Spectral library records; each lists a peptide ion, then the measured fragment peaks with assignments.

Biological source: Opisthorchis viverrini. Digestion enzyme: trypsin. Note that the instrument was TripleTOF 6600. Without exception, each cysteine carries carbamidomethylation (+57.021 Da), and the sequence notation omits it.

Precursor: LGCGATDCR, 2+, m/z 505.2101
133.042 39 C(cam) immonium
134.038 3
171.119 15 b2
172.105 5
175.120 9 y1
184.077 5
188.142 10
201.036 5
218.069 11
221.083 5
281.050 10
283.052 10
289.108 17
297.152 5
303.151 15 a3
331.141 34 b3
331.160 19
335.149 60 y2
346.120 7 internal GCGA
388.169 7 b4
400.985 29
411.155 20 y7-18^2
417.032 7
420.143 11
420.176 22 y7^2
431.220 11
439.669 8 y8-18^2
450.175 17 y3
450.708 13
459.181 8
459.206 10 b5
489.046 15
489.079 9
542.243 11 b6-18
551.190 12
551.216 42 y4
551.236 40
604.241 6 y5-18
622.254 39 y5
622.286 11
657.264 11 b7-18
675.255 10
675.292 14 b7
679.228 6
679.271 100 y6
679.296 99
679.343 13
703.316 3
787.315 5
822.260 4 y7-17
825.301 3
839.268 8
839.309 100 y7
839.331 34
839.362 8
840.287 9
878.302 5 y8-18
896.300 24
896.333 64 y8
896.344 25
897.373 13
991.411 28
1340.626 14
1501.747 3
P(correct): 0.99

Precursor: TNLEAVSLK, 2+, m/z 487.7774
171.075 15
188.113 15
198.082 12 b2-18
199.074 27 b2-17
216.098 100 b2
216.110 15
243.134 15 internal LE
284.166 34
329.182 23 b3
347.227 38 y3
396.169 11
413.214 27
441.182 23
446.293 38 y4
478.776 11 parent-18^2
479.271 28 parent-17^2
483.299 15
511.292 8
513.239 8
517.330 76 y5
520.261 8
618.362 8
619.283 8
646.354 34
646.387 57 y6
647.415 9
681.394 8
689.336 8
715.358 8 b7
719.404 8
747.415 12
749.377 11
759.429 38
759.458 75 y7
759.480 98
777.439 8
827.321 15
873.477 15
921.507 11
974.544 42 parent
1378.580 6
P(correct): 0.99

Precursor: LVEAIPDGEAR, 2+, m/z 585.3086
133.084 5
170.117 7
173.124 5
185.163 17 a2
201.085 13 internal EA
207.120 5
213.161 32 b2
227.183 5
272.159 6
291.134 5
292.151 8
314.164 10 internal EAI
327.709 7
342.197 20 b3
412.763 7
413.215 7
413.226 22
413.238 19 b4
413.248 17
427.259 11
432.211 20 y4
472.291 43
498.332 10 a5
526.327 20 b5
545.770 7
627.271 8 y6-17
644.280 27
644.295 100 y6
644.329 30
672.391 26
743.439 12
757.371 18 y7
828.439 20 y8
842.501 5
843.521 7
941.397 5
941.462 5
957.438 25
957.471 60 y9
1169.626 25 parent
P(correct): 0.99

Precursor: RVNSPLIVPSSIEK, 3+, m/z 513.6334
102.056 5 E immonium
120.085 7
129.099 5 y1-18
136.074 8
185.171 7
201.117 8
213.162 10
215.134 7
278.153 4
304.172 6
390.242 6
390.739 15 b7^2
413.734 7
429.221 5
433.206 14
434.203 8
439.240 7 b4-18
440.772 3
457.236 10
457.261 15 b4
470.272 5
476.263 7 y4
492.747 5
526.317 12
546.298 12
554.299 13 b5
563.303 13 y5
639.391 7 a6
660.320 10
660.331 22
660.349 100
660.356 25 y6
660.377 70
667.372 48
667.404 65 b6
668.393 15
709.356 7
742.440 5
753.381 7
753.480 5
759.417 38
759.421 15 y7
759.451 17
780.444 18
780.470 55 b7
780.505 12
780.522 20
781.425 7
781.495 30
851.532 6 a8
872.516 30 y8
879.514 11
879.530 40 b8
879.561 7
1026.618 19
1341.697 15
P(correct): 0.99